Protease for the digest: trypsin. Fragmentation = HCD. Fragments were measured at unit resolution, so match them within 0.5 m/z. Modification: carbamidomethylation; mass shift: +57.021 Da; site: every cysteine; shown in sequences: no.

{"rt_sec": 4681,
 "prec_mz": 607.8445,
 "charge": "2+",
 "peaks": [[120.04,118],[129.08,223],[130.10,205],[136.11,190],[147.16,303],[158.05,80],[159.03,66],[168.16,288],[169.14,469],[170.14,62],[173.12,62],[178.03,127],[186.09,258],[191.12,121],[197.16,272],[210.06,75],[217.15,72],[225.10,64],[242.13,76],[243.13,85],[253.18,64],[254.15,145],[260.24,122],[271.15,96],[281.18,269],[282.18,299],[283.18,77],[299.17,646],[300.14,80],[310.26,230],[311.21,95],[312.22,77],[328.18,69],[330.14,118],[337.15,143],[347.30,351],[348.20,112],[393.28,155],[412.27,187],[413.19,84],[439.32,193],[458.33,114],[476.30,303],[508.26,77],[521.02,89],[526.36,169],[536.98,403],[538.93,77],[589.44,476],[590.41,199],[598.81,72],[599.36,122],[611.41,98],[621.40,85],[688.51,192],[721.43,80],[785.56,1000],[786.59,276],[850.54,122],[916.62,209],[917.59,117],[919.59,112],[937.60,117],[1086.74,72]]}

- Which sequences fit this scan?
  QGLMPVLESLK
Certainty: 0.99

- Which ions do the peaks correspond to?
  785.56 (y7) | 299.17 (b3) | 589.44 (y5) | 169.14 (b2-NH3) | 347.30 (y3) | 147.16 (y1) | 476.30 (y4) | 282.18 (b3-NH3) | 168.16 (b2-H2O) | 786.59 (y7+i) | 281.18 (b3-H2O) | 186.09 (b2) | 129.08 (y1-H2O) | 916.62 (y8) | 590.41 (y5+i) | 688.51 (y6) | 412.27 (b4-H2O) | 393.28 (y7^2) | 850.54 (b8-H2O) | 260.24 (y2) | 937.60 (b9-H2O) | 917.59 (y8+i) | 458.33 (y4-H2O) | 271.15 (a3) | 721.43 (b7-H2O) | 242.13 (y2-H2O) | 1086.74 (y10) | 598.81 (parent-H2O^2)

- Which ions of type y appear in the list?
  y1, y2, y3, y4, y5, y6, y7, y8 and y10.